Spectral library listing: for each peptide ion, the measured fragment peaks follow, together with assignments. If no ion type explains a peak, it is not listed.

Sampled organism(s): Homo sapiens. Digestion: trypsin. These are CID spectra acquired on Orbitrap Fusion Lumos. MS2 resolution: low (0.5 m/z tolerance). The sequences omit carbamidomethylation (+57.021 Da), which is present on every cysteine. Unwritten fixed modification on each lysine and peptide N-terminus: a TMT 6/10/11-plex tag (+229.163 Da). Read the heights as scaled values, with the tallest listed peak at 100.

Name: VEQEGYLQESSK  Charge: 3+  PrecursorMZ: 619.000
376.37 51 (y1);
377.49 4 (y1 isotope);
404.30 12 (y5++);
445.36 2 (y2-H2O);
458.32 2 (b2);
460.91 8 (y6++);
463.41 43 (y2);
464.42 2 (y2 isotope);
468.31 15 (b6++);
524.91 46 (b7++);
532.40 4 (y3-H2O);
533.52 2 (y3-H2O isotope);
550.43 54 (y3);
551.48 2 (y3 isotope);
586.51 4 (b3);
588.95 17 (b8++);
653.47 100 (b9++);
661.45 8 (y4-H2O);
679.45 32 (y4);
680.39 3 (y4 isotope);
688.07 14 (b10-H2O++);
696.98 37 (b10++);
715.51 4 (b4);
731.55 48 (b11-H2O++);
740.52 12 (b11++);
772.47 10 (b5);
789.48 4 (y5-H2O);
807.55 12 (y5);
935.59 52 (b6);
936.55 7 (b6 isotope);
1048.64 29 (b7);
1049.67 4 (b7 isotope);
1176.72 4 (b8)
Match confidence: 0.99